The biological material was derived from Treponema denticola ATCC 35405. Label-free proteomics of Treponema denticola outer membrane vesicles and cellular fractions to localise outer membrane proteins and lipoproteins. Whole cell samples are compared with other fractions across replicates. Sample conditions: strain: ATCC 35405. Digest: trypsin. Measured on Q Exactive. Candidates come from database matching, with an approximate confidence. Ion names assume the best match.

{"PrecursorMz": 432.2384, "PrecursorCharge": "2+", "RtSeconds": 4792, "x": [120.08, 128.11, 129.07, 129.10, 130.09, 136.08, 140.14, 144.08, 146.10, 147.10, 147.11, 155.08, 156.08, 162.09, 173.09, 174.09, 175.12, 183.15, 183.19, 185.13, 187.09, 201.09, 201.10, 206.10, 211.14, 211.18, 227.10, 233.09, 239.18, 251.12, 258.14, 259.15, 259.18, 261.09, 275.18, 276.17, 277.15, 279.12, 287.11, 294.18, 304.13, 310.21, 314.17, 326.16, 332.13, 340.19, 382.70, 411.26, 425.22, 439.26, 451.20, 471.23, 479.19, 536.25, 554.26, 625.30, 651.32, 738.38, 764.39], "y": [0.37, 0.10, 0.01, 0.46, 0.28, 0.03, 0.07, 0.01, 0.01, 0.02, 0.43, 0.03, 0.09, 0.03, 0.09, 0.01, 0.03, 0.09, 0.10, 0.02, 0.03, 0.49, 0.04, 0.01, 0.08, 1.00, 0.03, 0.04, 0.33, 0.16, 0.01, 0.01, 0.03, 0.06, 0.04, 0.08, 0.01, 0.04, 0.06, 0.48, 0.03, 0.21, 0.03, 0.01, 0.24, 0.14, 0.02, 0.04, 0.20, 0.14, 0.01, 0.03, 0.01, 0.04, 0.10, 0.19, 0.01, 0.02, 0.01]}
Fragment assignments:
147.11 y1
294.18 y2
425.22 y3
554.26 y4
625.30 y5
738.38 y6
239.18 b2
310.21 b3
439.26 b4
129.10 y1-H2O
130.09 y1-NH3
276.17 y2-H2O
277.15 y2-NH3
536.25 y4-H2O
211.18 a2
411.26 a4
173.09 AE-CO internal
185.13 LA internal
201.09 AE internal
233.09 EM-CO internal
251.12 MF-CO internal
261.09 EM internal
279.12 MF internal
314.17 LAE internal
332.13 AEM internal
479.19 AEMF internal
120.08 F immonium
Top candidate: [+26.0157]-VLAEMFK
Estimated confidence: fairly confident
Mods: an acetaldehyde adduct on the N-terminus
Calculated mass: 862.4623 Da
Precursor error: -0.0 ppm
Explained intensity: 82%
Cleavages seen: 6 of 6
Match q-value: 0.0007
Source protein: Pyruvate kinase (pyk, Q73JX8)
Protein positions: 19-25
Protein's organism: Treponema denticola
Observed mass: 862.462 Da
Order not shown by the fragments: none